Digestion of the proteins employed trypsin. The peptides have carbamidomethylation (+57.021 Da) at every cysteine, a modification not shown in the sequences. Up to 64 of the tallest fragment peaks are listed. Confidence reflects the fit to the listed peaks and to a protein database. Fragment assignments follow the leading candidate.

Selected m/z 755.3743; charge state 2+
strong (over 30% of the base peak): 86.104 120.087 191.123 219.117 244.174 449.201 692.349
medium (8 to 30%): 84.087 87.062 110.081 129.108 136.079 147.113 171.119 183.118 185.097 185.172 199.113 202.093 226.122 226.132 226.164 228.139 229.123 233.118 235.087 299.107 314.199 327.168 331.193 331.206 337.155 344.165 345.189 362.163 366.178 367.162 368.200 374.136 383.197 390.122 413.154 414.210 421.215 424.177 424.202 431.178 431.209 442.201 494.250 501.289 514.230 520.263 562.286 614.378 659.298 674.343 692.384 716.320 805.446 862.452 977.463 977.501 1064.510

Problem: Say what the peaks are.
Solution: {"147.113": "y1 +K", "244.174": "y2 +P", "331.193": "y3 +S", "494.250": "y4 +Y", "692.349": "y6 +PT", "805.446": "y7 +L", "862.452": "y8 +G", "977.501": "y9 +N(deam)", "1064.510": "y10 +S", "219.117": "b2 +AF", "674.343": "y6-18", "314.199": "b3-18", "191.123": "a2", "362.163": "int. PTY", "449.201": "int. PTYS"}

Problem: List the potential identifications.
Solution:
- AFLNSN(deam)GLPTYSPK (99%)

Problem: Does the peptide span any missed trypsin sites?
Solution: None present.

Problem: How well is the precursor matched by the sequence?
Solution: From the calculated m/z, 755.3828, an error of -11.3 ppm follows.

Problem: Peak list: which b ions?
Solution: b2.